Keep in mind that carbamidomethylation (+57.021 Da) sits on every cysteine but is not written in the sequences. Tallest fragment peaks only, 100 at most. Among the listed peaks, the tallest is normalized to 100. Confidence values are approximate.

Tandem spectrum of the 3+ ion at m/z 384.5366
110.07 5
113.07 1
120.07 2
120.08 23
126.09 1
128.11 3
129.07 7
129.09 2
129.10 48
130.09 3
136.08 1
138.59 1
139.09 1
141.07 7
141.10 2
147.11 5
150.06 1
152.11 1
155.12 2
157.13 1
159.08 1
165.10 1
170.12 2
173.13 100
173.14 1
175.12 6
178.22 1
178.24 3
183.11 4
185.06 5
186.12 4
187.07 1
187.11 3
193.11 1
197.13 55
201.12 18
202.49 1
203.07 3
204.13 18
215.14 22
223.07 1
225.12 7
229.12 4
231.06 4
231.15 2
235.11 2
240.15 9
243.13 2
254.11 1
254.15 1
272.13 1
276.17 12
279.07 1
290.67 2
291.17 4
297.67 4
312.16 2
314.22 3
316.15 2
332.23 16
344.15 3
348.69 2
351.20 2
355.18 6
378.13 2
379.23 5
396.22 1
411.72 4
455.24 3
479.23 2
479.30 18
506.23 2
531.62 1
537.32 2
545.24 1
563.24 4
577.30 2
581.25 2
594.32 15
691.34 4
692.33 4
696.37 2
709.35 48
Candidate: ELSLDDFKGK - high
Chemical formula: C51H82N12O18; Calculated monoisotopic mass: 1150.5870 Da; Mass error: +0.8 ppm; Share of listed intensity explained: 48%; Bonds covered: 8 of 9; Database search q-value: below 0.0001
Identified fragments:
| m/z | ion |
|---|---|
| 129.10 | y1-H2O |
| 709.35 | y6 |
| 120.08 | imm F |
| 215.14 | a2 |
| 479.30 | y4 |
| 204.13 | y2 |
| 332.23 | y3 |
| 594.32 | y5 |
| 240.15 | y4++ |
| 225.12 | b2-H2O |
| 355.18 | y6++ |
| 147.11 | y1 |
| 411.72 | y7++ |
| 691.34 | y6-H2O |
| 186.12 | y2-H2O |
| 692.33 | y6-NH3 |
| 297.67 | y5++ |
| 344.15 | internal LDD |
| 314.22 | y3-H2O |
| 187.11 | y2-NH3 |
| 130.09 | y1-NH3 |
| 455.24 | y8++ |
| 378.13 | internal DDF |
| 312.16 | b3-H2O |
| 316.15 | internal SLD |
| 577.30 | y5-NH3 |
| 243.13 | b2 |
| 506.23 | internal DDFK |

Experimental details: The sample is from Mus musculus. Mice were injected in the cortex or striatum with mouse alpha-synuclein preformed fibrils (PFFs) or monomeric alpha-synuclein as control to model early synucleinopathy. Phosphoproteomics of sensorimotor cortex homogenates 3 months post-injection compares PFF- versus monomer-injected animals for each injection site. Cleavage enzyme: trypsin. Run on Orbitrap Fusion Lumos, fragmented with HCD.